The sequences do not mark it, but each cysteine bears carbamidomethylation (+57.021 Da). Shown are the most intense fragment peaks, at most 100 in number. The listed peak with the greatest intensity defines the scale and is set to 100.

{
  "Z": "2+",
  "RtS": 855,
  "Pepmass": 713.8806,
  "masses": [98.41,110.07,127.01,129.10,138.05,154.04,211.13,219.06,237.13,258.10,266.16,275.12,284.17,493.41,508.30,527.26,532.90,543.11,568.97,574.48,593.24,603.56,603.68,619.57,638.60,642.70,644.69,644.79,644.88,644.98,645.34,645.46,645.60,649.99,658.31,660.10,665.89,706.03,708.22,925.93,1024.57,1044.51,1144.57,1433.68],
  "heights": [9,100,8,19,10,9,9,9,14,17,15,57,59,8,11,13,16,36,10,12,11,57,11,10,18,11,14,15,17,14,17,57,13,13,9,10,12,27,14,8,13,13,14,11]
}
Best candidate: HHQSNDVILVHK, probability 90%
Modifications: none
Formula: C62H99N21O18
Bonds covered: 4 of 11
Protein match: BLNK (MEDL_15375, A0A8S3R6I0)
Residues: 219-230
Protein's organism: Mytilus edulis
Order not shown by the fragments: S4-L9, H11-K12
Assigned peaks: imm(H) (110.07), y1-H2O (129.10), y2-H2O (266.16), b2 (275.12), y2 (284.17), y9 (1024.57), b9 (1044.51)

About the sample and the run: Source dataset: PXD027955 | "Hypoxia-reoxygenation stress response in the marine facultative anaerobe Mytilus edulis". Origin (species): Mytilus edulis. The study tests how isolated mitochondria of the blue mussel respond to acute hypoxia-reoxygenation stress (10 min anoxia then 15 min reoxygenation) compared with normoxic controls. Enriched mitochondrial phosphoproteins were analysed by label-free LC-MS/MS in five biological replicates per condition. Recorded for this sample: material: digestive gland mitochondria; extract: phosphoprotein enrichment; treatment: normoxic control. The peptides come from proteins digested with trypsin. The mass spectrometer was Q Exactive.